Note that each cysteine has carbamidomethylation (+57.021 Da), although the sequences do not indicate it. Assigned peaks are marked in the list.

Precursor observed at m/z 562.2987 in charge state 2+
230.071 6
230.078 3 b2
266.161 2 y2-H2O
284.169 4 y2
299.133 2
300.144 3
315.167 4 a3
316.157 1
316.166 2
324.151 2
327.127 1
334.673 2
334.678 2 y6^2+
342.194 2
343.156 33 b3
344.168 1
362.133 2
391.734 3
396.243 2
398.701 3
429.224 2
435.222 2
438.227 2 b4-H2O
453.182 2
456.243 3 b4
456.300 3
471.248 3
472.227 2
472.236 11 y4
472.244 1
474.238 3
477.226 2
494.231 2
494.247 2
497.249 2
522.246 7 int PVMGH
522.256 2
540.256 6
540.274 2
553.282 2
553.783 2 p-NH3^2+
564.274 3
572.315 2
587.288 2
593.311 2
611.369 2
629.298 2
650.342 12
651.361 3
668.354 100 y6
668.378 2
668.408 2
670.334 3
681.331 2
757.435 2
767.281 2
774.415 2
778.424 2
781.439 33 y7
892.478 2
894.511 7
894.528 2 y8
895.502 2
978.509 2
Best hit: [Carbamyl]-GEIIPVMGHK
Estimated probability: 85%
Modifications: carbamylation on the N-terminus
Molecular formula: C49H82N14O14S
Calculated monoisotopic mass: 1122.5856 Da
Error: -2.4 ppm
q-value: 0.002
Order taken from the database: G1-E2, P5-V6, M7-G8, H9-K10

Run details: Sample: Candidatus Lokiarchaeum ossiferum. Sample details: material: formaldehyde-crosslinked cell lysate; treatment: anti-Lokiactin antibody pull-down; extract: immunoprecipitation, on-bead digest. The peptides result from digestion with trypsin. The data come from timsTOF HT.